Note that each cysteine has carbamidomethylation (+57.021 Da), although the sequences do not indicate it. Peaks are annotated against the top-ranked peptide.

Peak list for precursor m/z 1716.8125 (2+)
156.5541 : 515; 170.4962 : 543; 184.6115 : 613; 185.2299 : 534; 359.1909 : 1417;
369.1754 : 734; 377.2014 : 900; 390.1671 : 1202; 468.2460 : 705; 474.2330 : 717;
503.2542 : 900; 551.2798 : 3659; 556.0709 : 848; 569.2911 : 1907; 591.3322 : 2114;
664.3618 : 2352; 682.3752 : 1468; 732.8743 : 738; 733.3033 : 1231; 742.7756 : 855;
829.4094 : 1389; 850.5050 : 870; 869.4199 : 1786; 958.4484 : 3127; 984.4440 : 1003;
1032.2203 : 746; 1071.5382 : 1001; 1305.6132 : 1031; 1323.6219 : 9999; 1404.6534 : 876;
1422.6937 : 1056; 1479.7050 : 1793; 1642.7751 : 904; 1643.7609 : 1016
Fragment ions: y3-H2O at 359.1909, y3 at 377.2014, int LM[Oxidation]E at 390.1671, b5 at 468.2460, int LM[Oxidation]EL at 503.2542, b6-H2O at 551.2798, b6 at 569.2911, y5 at 591.3322, b7-H2O at 664.3618, b7 at 682.3752, int PLEDYD at 733.3033, b8 at 829.4094, y7 at 869.4199, b9 at 958.4484, y8 at 984.4440, b10 at 1071.5382, y11-H2O at 1305.6132, y11 at 1323.6219, y12 at 1422.6937, y13 at 1479.7050, y14 at 1642.7751
Best hit: [Delta:H(2)C(2)]-LGVDGTLM[Oxidation]ELSNNYLQYGVPLEDYDTLETK
Estimated confidence: weak, 40%
Not ruled out: something else (weak, 60%)
Measured neutral mass: 3431.610 Da

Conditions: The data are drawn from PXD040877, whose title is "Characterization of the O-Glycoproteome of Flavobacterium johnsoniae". The sample material stems from Flavobacterium johnsoniae UW101. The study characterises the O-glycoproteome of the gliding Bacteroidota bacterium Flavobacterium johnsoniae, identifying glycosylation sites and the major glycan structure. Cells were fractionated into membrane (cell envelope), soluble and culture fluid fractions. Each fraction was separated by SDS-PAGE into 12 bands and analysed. Recorded for this sample: strain: UW101; material: soluble fraction; extract: SDS-PAGE gel bands, trypsin digest. Protein digestion was performed with trypsin. The data come from Orbitrap Fusion Lumos.